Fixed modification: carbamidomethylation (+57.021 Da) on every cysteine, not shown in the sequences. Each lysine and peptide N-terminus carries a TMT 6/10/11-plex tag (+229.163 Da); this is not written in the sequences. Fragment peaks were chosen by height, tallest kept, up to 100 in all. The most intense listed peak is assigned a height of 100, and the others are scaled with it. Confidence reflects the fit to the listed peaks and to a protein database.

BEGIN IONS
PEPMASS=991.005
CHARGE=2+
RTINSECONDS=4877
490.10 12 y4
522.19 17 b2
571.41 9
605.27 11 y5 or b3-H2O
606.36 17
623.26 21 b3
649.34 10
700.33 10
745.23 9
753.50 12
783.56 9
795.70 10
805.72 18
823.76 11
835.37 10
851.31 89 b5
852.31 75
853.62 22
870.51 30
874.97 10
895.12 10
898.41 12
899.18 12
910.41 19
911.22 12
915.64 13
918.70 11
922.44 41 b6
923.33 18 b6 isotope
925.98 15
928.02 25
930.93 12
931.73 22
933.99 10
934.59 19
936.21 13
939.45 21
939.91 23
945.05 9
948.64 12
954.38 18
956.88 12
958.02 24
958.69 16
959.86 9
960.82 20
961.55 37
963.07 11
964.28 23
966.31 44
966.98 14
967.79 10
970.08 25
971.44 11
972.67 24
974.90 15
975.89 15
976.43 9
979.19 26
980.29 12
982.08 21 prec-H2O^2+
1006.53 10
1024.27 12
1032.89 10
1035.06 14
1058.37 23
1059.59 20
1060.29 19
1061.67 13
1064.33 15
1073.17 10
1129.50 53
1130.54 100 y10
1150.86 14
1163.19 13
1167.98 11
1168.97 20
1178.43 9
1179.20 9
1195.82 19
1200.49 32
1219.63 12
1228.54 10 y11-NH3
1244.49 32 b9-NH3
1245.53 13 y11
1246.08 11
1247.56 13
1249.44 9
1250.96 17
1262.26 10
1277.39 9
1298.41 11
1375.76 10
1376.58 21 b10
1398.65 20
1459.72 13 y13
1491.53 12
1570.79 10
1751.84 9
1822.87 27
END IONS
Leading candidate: YETIDAPQ(+0.98)IDDLMAR
Certainty: medium
Close rivals: YETIDAPQIDDLMAR at M+1 (very low)

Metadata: The sample was taken from Escherichia coli. The study tests how a high-abundance recombinant protein (BSA) interferes with quantification of E. coli host cell proteins in TMT-multiplexed carrier-proteome experiments. It compares MS2 and MS3 (SPS with real-time search) acquisition methods and introduces an interference detection channel to flag co-isolation and co-fragmentation. Digestion was done with trypsin. The instrument was Orbitrap Fusion, and the fragmentation method was CID. Fragment m/z values are accurate only to about 0.5.